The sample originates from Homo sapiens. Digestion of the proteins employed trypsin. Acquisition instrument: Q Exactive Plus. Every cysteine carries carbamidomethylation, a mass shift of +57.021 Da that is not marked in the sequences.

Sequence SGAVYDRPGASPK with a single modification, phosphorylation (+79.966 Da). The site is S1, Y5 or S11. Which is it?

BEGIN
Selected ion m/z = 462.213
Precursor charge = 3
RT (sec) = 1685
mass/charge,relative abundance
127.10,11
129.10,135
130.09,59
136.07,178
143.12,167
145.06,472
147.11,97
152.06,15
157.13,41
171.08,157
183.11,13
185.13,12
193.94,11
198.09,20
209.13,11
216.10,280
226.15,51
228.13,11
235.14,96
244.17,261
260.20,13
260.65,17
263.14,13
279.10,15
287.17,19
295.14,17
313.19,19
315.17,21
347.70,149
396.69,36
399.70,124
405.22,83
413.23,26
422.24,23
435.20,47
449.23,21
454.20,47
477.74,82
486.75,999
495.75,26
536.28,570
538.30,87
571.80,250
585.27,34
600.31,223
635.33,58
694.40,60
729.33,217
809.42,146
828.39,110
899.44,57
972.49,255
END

The modified site is S11, giving SGAVYDRPGAS[Phospho]PK. Modification at S11 explains y7++ at 396.69 and y8++ at 454.20; modification at Y5 does not. The observation of b2 at 145.06, b3 at 216.10 and y8++ at 454.20 is consistent with S11 and inconsistent with S1.

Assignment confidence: confident, 99%
Peak annotations:
| m/z | ion |
|---|---|
| 129.10 | y1-H2O |
| 130.09 | y1-NH3 |
| 136.07 | immonium Y |
| 145.06 | b2 |
| 147.11 | y1 |
| 198.09 | b3-H2O |
| 216.10 | b3 |
| 226.15 | y2-H2O |
| 228.13 | int(GAV) |
| 235.14 | int(VY-CO) |
| 244.17 | y2 |
| 263.14 | int(VY) |
| 279.10 | int(YD) |
| 287.17 | a4 |
| 313.19 | y3-H3PO4 |
| 315.17 | b4 |
| 347.70 | y7-H3PO4++ |
| 396.69 | y7++ |
| 405.22 | y8-H3PO4++ |
| 435.20 | int(YDR) |
| 454.20 | y8++ |
| 486.75 | y9-H3PO4++ |
| 536.28 | y10-H3PO4++ |
| 538.30 | y6-H3PO4 |
| 571.80 | y11-H3PO4++ |
| 585.27 | y10++ |
| 600.31 | y12-H3PO4++ |
| 694.40 | y7-H3PO4 |
| 809.42 | y8-H3PO4 |
| 828.39 | b8-H2O |
| 972.49 | y9-H3PO4 |